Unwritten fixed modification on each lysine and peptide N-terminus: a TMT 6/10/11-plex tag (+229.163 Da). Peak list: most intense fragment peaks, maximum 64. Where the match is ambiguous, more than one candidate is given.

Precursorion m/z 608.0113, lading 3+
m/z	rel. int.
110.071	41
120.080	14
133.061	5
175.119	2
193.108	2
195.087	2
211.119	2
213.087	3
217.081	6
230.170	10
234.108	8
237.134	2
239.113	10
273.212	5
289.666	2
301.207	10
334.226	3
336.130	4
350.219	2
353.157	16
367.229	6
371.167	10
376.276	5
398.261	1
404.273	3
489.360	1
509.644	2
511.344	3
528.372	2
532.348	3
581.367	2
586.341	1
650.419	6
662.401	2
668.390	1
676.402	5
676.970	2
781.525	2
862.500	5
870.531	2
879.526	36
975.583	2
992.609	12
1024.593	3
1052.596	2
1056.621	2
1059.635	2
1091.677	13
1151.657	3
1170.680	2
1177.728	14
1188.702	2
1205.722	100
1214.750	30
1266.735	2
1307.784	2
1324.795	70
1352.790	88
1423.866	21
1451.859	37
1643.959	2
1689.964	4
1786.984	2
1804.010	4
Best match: APIRPDIVNFVHTN
Match probability: 99%
Modified residues: only the fixed ones | Chemical formula: C80[13C]4H133N22[15N]O22 | Monoisotopic mass: 1821.0100 Da | Explained intensity: 84% | Bonds covered: 12 of 13 | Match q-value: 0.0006
Labelled peaks: 133.061 -> y1 | 234.108 -> y2 | 371.167 -> y3 | 301.207 -> b1 | 398.261 -> b2 | 511.344 -> b3 | 334.226 -> b4++ | 879.526 -> b6 | 992.609 -> b7 | 1091.677 -> b8 | 1205.722 -> b9 | 1352.790 -> b10 | 1451.859 -> b11 | 1689.964 -> b13 | 217.081 -> y2-NH3 | 353.157 -> y3-H2O | 650.419 -> b4-NH3 | 862.500 -> b6-NH3 | 975.583 -> b7-NH3 | 1188.702 -> b9-NH3 | 668.390 -> b10-NH3++ | 273.212 -> a1 | 1177.728 -> a9 | 1324.795 -> a10 | 1423.866 -> a11 | 211.119 -> int(HT-CO) | 213.087 -> int(PD) | 237.134 -> int(VH) | 239.113 -> int(HT) | 110.071 -> immonium H | 120.080 -> immonium F | 230.170 -> whole tag

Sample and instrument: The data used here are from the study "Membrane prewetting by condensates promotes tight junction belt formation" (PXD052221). The sample derives from Canis lupus familiaris. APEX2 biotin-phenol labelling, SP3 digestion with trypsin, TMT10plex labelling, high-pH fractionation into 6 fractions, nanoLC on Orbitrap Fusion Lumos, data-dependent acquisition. Proteolysis: trypsin. Run on Orbitrap Fusion Lumos.